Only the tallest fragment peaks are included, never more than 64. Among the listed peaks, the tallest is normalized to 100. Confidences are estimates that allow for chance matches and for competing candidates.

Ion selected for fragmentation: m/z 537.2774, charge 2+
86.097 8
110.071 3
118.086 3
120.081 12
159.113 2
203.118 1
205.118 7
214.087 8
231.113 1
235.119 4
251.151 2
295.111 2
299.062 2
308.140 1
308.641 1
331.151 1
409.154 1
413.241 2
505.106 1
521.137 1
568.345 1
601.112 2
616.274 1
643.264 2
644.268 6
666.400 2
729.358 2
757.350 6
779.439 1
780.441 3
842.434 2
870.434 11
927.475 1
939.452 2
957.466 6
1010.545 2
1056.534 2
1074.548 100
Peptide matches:
* FM[Oxidation]NPHLISV (confident)
Mods: oxidation on M2
Formula: C49H76N12O13S
Share of listed intensity explained: 19%
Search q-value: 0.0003
Species: Homo sapiens
Measured neutral mass: 1072.540 Da
Order not fixed by the main ion series: F1-M2
Peak assignments:
m/z 86.10: imm. L/I
m/z 110.07: imm. H
m/z 118.09: y1
m/z 120.08: imm. F
m/z 205.12: y2
m/z 231.11: b2-CH4SO
m/z 295.11: b2
m/z 409.15: b3
m/z 568.35: y5
m/z 643.26: b5
m/z 779.44: y7

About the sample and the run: The sample originates from Homo sapiens. Sample conditions: run type: fraction series; strain: SK-N-MC expressing HLA-A*02:01; material: cells; health: Ewing sarcoma; treatment: untreated; extract: HLA class I peptides (bb7.2 immunoprecipitation); fraction: 5. Digestion protocol: none (no protease). Spectra were acquired on Orbitrap Fusion.